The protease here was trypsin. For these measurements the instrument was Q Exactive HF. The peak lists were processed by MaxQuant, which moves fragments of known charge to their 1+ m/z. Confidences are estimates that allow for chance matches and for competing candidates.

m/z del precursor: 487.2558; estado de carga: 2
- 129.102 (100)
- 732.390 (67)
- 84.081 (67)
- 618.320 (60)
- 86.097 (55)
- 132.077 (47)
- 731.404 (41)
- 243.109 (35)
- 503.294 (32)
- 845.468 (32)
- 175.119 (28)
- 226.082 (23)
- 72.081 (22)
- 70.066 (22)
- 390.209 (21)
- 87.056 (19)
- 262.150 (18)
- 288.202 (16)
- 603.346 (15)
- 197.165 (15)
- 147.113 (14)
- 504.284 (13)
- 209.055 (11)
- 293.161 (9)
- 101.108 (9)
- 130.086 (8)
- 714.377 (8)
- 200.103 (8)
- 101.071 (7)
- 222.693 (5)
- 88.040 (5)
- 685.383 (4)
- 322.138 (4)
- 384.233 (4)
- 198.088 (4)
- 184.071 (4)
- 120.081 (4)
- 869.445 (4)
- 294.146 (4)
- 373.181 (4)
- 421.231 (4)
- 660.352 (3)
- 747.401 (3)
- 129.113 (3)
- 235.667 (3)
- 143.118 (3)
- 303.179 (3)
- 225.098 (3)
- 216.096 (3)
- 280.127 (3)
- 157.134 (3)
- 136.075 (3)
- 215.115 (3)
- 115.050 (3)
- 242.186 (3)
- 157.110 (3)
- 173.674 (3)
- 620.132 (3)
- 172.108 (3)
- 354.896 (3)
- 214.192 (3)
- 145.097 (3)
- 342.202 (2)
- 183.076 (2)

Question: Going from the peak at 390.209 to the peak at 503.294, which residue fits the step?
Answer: The gap equals 113.085 and corresponds to leucine or isoleucine (L/I), which has a residue mass of 113.084.

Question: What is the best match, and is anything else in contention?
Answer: NQIDLSQR, probability 0.99

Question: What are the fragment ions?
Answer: [(86.097, "imm L/I"), (87.056, "a1+"), (88.040, "imm D"), (101.071, "imm Q"), (129.113, "imm R"), (157.110, "y1-H2O+"), (175.119, "y1+"), (215.115, "a2+"), (225.098, "b2-H2O+"), (226.082, "b2-NH3+"), (243.109, "b2+"), (303.179, "y2+"), (342.202, "int IDL"), (373.181, "y3-NH3+"), (390.209, "y3+"), (421.231, "y7-H2O++"), (503.294, "y4+"), (618.320, "y5+"), (714.377, "y6-NH3+"), (731.404, "y6+")]

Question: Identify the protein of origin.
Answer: Eukaryotic translation initiation factor 3 subunit F (BJF96_g1488, A0A2J8CRV8), residues 296 to 303.